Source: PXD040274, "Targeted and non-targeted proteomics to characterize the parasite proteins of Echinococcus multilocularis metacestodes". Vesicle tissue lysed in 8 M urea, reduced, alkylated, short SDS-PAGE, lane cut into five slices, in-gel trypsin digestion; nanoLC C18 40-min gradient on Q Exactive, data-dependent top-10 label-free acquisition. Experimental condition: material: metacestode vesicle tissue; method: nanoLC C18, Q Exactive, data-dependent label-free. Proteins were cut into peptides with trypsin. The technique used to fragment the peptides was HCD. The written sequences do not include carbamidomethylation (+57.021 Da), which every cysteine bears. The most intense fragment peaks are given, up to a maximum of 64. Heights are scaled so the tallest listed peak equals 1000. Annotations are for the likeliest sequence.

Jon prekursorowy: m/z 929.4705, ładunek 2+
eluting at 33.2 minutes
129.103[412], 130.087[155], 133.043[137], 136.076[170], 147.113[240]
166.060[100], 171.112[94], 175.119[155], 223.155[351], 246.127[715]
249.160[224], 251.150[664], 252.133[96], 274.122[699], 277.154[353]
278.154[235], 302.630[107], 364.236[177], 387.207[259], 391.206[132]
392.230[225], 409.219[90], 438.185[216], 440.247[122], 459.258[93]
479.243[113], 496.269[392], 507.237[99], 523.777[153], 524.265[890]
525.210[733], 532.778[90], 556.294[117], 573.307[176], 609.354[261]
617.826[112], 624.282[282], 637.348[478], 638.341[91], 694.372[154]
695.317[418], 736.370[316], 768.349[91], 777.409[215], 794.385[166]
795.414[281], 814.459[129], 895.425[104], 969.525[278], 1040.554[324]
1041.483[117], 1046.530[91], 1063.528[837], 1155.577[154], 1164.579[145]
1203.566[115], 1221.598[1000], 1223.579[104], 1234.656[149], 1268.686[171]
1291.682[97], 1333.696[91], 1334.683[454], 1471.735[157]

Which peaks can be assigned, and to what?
{"129.10": "y(1)-18", "130.09": "y(1)-17", "133.04": "a(1)", "147.11": "y(1)", "171.11": "int LG", "223.16": "int IH-28", "246.13": "a(2)", "251.15": "int IH", "274.12": "b(2)", "278.15": "y(2)", "364.24": "int IIH", "387.21": "b(3)", "409.22": "int HLGT", "438.19": "y(3)", "440.25": "int PATVA", "496.27": "a(4)", "523.78": "b(10)-18^2", "524.27": "b(4)", "525.21": "y(4)", "532.78": "b(10)^2", "573.31": "b(11)-18^2", "609.35": "a(5)", "617.83": "b(12)^2", "624.28": "y(5)", "637.35": "b(5)", "694.37": "b(6)", "695.32": "y(6)", "736.37": "y(14)^2", "777.41": "b(7)-18", "794.39": "y(7)", "795.41": "b(7)", "895.43": "y(8)", "1046.53": "b(10)-18", "1063.53": "y(10)", "1164.58": "y(11)", "1203.57": "y(12)-18", "1221.60": "y(12)", "1234.66": "b(12)", "1334.68": "y(13)", "1471.74": "y(14)"}

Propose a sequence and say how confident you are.
1) CIIHLGTPATVAVSCMK (prob. 0.99)